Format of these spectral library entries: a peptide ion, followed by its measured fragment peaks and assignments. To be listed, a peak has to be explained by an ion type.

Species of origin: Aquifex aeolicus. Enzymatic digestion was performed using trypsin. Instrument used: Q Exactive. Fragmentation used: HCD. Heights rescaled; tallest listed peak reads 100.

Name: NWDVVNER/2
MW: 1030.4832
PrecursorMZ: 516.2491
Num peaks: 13
159.092 22 Imm-W
175.119 19 y1
273.135 49 a2
284.103 9 b2-NH3
301.130 13 b2
399.130 4 b3-NH3
401.179 5 y3-NH3
416.156 7 b3
418.205 16 y3
450.713 5 y7-NH3²⁺
507.733 8 parent-NH3²⁺
616.337 35 y5
731.367 100 y6
Confidence in the match: 0.95